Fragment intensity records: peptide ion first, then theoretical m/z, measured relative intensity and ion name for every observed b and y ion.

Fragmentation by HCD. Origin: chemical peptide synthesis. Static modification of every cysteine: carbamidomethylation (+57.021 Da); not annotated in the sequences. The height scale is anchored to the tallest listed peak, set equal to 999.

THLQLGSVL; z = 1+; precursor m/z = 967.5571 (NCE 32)
231.170[40] y2 / 239.114[979] b2 / 352.198[999] b3 / 480.257[709] b4 / 488.308[30] y5 / 593.341[300] b5
616.366[40] y6 / 650.362[120] b6 / 737.394[160] b7 / 836.462[100] b8 / 866.509[30] y8

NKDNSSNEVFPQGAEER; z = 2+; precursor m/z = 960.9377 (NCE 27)
175.119[56] y1 / 243.145[79] b2 / 304.162[79] y2 / 358.172[112] b3 / 433.204[45] y3 / 472.215[34] b4
504.241[11] y4 / 559.247[34] b5 / 561.263[112] y5 / 646.279[34] b6 / 689.321[22] y6 / 760.322[34] b7
786.374[999] y7 / 889.365[79] b8 / 903.916[90] y16²⁺ / 933.442[539] y8 / 988.433[281] b9 / 1032.511[157] y9
1135.501[449] b10 / 1161.553[79] y10 / 1275.596[56] y11 / 1360.613[45] b12 / 1362.628[56] y12 / 1449.661[67] y13
1563.703[45] y14 / 1617.714[11] b15 / 1678.730[67] y15

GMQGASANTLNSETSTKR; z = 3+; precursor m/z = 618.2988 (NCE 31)
175.119[280] y1 / 189.069[380] b2 / 296.674[70] y5²⁺ / 303.214[60] y2 / 317.128[170] b3 / 404.262[70] y3
404.712[60] y7²⁺ / 461.733[120] y8²⁺ / 491.294[130] y4 / 518.275[150] y9²⁺ / 568.799[160] y10²⁺ / 592.341[280] y5
625.820[350] y11²⁺ / 661.339[320] y12²⁺ / 704.855[480] y13²⁺ / 721.384[200] y6 / 740.374[260] y14²⁺ / 768.884[989] y15²⁺
808.416[500] y7 / 832.914[310] y16²⁺ / 922.459[999] y8 / 1035.543[390] y9 / 1136.591[240] y10 / 1250.634[200] y11

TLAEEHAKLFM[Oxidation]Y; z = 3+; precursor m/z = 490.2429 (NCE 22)
182.081[30] y1 / 215.139[160] b2 / 329.117[10] y2 / 463.234[20] y7²⁺ / 527.755[30] y8²⁺ / 592.276[30] y9²⁺
627.795[999] y10²⁺ / 644.324[20] b11²⁺ / 684.337[120] y11²⁺

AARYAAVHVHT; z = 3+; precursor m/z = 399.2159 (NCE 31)
120.066[280] y1 / 129.066[30] y2²⁺ / 143.081[110] b2 / 247.130[240] y4²⁺ / 257.124[599] y2 / 267.145[120] b5²⁺
296.664[70] y5²⁺ / 299.183[140] b3 / 302.664[60] b6²⁺ / 420.727[330] b8²⁺ / 462.246[200] b4 / 470.262[60] b9²⁺
493.252[250] y4 / 527.283[40] y9²⁺ / 533.283[460] b5 / 538.791[30] b10²⁺ / 562.802[50] y10²⁺ / 592.320[60] y5
604.320[999] b6 / 663.357[30] y6 / 703.389[430] b7 / 840.448[110] b8 / 939.516[150] b9

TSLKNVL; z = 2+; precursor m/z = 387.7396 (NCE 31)
132.102[999] y1 / 189.087[589] b2 / 231.170[90] y2 / 302.171[50] b3 / 345.213[90] y3 / 430.266[160] b4
473.308[450] y4 / 544.309[869] b5 / 586.392[220] y5 / 643.377[260] b6 / 673.424[120] y6